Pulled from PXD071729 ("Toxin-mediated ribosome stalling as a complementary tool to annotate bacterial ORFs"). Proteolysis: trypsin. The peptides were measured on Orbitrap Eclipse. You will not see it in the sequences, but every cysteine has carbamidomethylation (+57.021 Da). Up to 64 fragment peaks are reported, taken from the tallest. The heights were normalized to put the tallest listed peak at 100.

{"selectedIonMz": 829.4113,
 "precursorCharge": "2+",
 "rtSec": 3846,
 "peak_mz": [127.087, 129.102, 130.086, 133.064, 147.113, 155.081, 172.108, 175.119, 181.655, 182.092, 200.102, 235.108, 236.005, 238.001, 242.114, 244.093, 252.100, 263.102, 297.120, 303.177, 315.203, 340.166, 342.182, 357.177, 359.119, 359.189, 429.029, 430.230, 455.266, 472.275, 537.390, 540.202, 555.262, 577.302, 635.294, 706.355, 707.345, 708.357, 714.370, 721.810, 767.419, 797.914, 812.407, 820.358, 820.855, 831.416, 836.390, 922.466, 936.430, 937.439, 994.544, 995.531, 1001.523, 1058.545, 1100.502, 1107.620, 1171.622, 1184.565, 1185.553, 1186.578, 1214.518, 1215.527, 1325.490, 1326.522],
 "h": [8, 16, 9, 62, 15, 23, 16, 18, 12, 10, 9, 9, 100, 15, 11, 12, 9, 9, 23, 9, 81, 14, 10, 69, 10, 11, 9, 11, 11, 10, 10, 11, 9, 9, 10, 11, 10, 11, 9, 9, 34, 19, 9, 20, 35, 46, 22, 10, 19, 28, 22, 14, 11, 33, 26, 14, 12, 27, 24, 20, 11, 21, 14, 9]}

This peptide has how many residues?
Its length is 17 residues.

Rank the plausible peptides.
1. GPGQM(+15.99)LGGLPVGQM(+15.99)GAR 0.99

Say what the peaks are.
127.087 is a2 | 155.081 is b2 | 175.119 is y1 | 303.177 is y3 | 340.166 is b4 | 635.294 is y6 | 767.419 is y8-CH4SO | 831.416 is y8 | 994.544 is y11-CH4SO | 1001.523 is y10 | 1058.545 is y11 | 1171.622 is y12
Likely also present: QANEDYTEEFDPAK (2+), giving 147.113 is y1 | 200.102 is b2 | 315.203 is y3 | 430.230 is y4 | 577.302 is y5 | 936.430 is y8 | 1214.518 is y10